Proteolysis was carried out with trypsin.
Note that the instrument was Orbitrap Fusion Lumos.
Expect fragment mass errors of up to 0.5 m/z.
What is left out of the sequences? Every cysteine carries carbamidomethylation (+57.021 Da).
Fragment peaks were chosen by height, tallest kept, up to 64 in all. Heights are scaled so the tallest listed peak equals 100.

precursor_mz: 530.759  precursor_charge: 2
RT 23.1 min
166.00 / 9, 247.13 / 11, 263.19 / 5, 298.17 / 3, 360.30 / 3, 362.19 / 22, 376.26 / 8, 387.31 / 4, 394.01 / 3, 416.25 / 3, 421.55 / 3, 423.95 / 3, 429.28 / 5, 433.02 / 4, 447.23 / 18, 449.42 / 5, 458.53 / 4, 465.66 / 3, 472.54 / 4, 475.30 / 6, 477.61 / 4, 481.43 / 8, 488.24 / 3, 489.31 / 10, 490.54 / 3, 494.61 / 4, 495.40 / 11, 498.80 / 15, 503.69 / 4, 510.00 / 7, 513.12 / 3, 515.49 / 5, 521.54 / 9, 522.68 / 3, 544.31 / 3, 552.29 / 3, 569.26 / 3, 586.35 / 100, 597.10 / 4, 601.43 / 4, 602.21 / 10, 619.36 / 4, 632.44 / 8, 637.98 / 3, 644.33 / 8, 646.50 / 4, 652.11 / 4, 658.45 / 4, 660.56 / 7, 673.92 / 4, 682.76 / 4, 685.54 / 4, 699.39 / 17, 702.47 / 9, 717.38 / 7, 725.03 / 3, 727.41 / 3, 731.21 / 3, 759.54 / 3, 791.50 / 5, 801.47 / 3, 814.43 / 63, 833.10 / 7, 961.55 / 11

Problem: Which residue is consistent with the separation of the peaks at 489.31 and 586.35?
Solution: A residue mass of 97.05, that of proline (P), matches the observed gap of 97.04.

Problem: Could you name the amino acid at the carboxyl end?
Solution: That is arginine (R).

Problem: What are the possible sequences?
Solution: VM[Oxidation]DIPENAR
How sure: near certain, 99%
Lower-ranked matches: none in contention

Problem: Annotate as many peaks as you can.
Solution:
b2+	247.13
y3+	360.30
b3+	362.19
a4+	447.23
b4+	475.30
y4+	489.31
a5+	544.31
y5+	586.35
y6+	699.39
y7+	814.43
y8+	961.55